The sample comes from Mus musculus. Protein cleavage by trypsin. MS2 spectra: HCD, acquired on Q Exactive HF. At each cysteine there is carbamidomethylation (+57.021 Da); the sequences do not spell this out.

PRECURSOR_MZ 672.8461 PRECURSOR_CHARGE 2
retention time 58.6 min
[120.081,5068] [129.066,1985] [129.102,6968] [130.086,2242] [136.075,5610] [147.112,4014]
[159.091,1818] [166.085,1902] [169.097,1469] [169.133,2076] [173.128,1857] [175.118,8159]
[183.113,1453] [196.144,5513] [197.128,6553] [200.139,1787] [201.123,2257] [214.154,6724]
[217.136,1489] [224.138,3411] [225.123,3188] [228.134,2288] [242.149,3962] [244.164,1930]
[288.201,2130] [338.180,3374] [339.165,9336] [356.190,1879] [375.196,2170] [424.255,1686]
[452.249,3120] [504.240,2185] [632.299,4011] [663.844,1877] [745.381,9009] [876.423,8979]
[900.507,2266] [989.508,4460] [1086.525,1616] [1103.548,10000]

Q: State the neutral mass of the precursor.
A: The neutral mass is 1343.678 Da, from (m/z − 1.00728) × 2.

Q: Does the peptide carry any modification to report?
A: No.

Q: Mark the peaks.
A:
m/z 175.118: y1 +R
m/z 375.196: y3 +AE
m/z 504.240: y4 +E
m/z 632.299: y5 +Q
m/z 745.381: y6 +L
m/z 876.423: y7 +M
m/z 989.508: y8 +L
m/z 1103.548: y9 +N
m/z 242.149: b2 +QL
m/z 356.190: b3 +N
m/z 1086.525: y9-NH3
m/z 224.138: b2-H2O
m/z 225.123: b2-NH3
m/z 338.180: b3-H2O
m/z 339.165: b3-NH3
m/z 452.249: b4-NH3
m/z 214.154: a2
m/z 663.844: precursor-H2O++
m/z 200.139: internal-LN-CO
m/z 228.134: internal-LN

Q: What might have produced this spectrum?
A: QLNLMLQEAER
Estimated probability: 0.99
Could also be: -

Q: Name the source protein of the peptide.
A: PRAME like 3B (Pramel3b, J3QP96), residues 443 to 453 (not unique: other genes encoding it, 5).

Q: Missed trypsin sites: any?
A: The peptide contains none.

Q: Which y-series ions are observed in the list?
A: y1, y3, y4, y5, y6, y7, y8 and y9.